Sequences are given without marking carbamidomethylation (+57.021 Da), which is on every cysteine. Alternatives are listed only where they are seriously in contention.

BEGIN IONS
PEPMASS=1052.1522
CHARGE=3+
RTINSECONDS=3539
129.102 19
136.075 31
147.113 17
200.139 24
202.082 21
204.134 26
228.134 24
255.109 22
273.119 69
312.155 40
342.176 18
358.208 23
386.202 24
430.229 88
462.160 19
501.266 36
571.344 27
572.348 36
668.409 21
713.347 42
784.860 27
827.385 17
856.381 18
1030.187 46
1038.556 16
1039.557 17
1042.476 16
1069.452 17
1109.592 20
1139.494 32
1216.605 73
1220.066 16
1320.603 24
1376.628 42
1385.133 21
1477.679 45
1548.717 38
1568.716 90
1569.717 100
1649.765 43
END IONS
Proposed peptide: ASNLEN(deam)STYDLYTIPKDADSQNPDAPEGK (70%) or ASNLENSTYDLYTIPKDADSQNPDAPEGK via the M+1 peak (20%)
Protein: Coatomer subunit alpha (COPA, P53621)
Residues: 383-411
Protein's organism: Homo sapiens
Neutral mass: 3153.435 Da
Interpreted peaks, assuming the first:
1569.72: y15 iso1
1568.72: y15
430.23: y4
273.12: b3
713.35: y7
501.27: y5
1139.49: y11-H2O
136.08: Imm-Y
784.86: y15^2+
204.13: y2
228.13: NL internal
200.14: NL-CO internal
386.20: b4
1320.60: y24^2+
358.21: a4
255.11: b3-H2O
202.08: SN internal
1385.13: y25^2+
129.10: y1-H2O
827.39: y8
147.11: y1
1042.48: y10

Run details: Derived from Homo sapiens. The sample: clinical group: histologically normal; time: fetal; material: gut; extract: basic reversed-phase peptide fractionation; method: basic reversed-phase fractionation, LTQ Orbitrap Elite; fraction: 13. Proteolysis was carried out with trypsin. Fragmentation was carried out by HCD.